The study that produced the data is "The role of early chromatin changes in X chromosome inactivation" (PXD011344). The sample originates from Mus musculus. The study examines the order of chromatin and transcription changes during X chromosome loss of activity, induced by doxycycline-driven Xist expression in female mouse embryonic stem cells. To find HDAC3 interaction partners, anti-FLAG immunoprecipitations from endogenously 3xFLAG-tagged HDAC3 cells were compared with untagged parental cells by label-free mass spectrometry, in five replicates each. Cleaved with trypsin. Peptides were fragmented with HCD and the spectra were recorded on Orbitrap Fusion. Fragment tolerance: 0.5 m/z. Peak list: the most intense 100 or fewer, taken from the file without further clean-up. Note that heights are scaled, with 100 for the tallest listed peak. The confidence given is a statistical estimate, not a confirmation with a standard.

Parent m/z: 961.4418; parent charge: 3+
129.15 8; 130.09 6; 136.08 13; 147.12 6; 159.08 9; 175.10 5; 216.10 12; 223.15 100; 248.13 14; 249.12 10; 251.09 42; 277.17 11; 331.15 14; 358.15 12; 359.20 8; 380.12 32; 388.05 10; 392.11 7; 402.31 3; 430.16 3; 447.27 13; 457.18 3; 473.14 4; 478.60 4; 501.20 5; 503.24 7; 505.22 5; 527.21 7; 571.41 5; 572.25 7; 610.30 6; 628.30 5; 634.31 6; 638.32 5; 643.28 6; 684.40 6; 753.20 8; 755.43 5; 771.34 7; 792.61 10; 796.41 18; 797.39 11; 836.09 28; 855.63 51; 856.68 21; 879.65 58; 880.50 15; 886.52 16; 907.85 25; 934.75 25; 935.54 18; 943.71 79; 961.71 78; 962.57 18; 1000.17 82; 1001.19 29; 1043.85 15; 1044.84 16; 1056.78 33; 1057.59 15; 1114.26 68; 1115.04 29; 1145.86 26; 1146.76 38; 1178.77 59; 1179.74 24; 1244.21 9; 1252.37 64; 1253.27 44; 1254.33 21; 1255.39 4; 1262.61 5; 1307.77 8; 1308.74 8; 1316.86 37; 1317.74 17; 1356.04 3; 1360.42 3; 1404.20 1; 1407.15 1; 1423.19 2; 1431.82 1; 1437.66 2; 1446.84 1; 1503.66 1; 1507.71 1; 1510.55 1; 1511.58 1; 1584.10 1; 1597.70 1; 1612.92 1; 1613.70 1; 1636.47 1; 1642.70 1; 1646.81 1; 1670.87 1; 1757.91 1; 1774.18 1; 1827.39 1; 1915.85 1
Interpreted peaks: 147.12 y1 +K, 248.13 y2 +T, 447.27 y4 +AQ, 610.30 y5 +Y, 796.41 y6 +W, 684.40 y11 2+, 792.61 y13 2+ +SE, 1670.87 y14 +S, 836.09 y14 2+, 1757.91 y15 +S, 879.65 y15 2+, 943.71 y16 2+ +Q, 1000.17 y17 2+ +L, 1056.78 y18 2+ +L, 1114.26 y19 2+ +D, 1178.77 y20 2+ +E, 1252.37 y21 2+ +F, 1316.86 y22 2+ +E, 251.09 b2 +SY, 380.12 b3 +E, 527.21 b4 +F, 771.34 b6 +ED, 1043.85 b18 2+, 129.15 y1-H2O, 358.15 y3-H2O, 430.16 y4-NH3, 1307.77 y22-H2O 2+, 638.32 b5-H2O, 753.20 b6-H2O, 223.15 a2, 628.30 a5, 934.75 y16-H2O 2+ or y16-NH3 2+, 136.08 imm. Y, 159.08 imm. W, 797.39 y6 13C
Sequences that fit:
1. SYEFEDLLQSSSENSRVDWYAQTK 0.99
Elemental formula: C126H184N32O46
Calculated mass: 2881.3042 Da
Precursor error: -0.2 ppm
Matched intensity: 56%
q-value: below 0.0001
Source protein: DENN domain-containing protein 2A (Dennd2a, Q8C4S8)
Position in protein: 327-350
Organism: Mus musculus
Neutral mass: 2881.304 Da
Order taken from the database: S1-Y2, S12-E13, N14-D18, A21-Q22